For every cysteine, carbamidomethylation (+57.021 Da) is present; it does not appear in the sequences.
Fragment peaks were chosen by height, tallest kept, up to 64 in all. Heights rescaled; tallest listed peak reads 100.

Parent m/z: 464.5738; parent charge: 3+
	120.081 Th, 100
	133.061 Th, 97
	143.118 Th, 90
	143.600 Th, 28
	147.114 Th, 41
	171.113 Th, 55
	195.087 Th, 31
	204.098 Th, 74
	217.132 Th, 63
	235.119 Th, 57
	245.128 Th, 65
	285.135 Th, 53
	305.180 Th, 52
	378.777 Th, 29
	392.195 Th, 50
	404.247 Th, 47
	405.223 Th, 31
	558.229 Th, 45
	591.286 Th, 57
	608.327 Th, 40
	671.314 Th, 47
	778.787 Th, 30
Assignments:
* 133.061 = y1
* 204.098 = y2
* 171.113 = b2
* 671.314 = b6
* 591.286 = y6-NH3
* 143.118 = a2
* 195.087 = int(HG)
* 235.119 = int(PH)
* 285.135 = int(FH)
* 405.223 = int(IPHG)
* 120.081 = F immonium
Possible sequences: {"LGSEFHIPHGLAN": "90%"}
Formula: C63H94N18O18
Monoisotopic mass: 1390.6993 Da
Precursor mass error: +0.2 ppm
Intensity explained: 59%
Cleavages seen: 4 of 12
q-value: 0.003
Organism: Proteus mirabilis
Observed mass: 1390.700 Da
Termini: one end was not made by the enzyme

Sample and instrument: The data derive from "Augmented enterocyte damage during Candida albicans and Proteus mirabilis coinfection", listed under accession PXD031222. Species listed for the study: Candida albicans and Proteus mirabilis HI4320. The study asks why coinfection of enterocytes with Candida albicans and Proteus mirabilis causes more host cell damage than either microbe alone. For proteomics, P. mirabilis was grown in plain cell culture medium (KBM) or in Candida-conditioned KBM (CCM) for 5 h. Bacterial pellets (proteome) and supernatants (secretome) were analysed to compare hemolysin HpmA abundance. The proteins were cleaved with trypsin. Analysis was carried out on Q Exactive HF.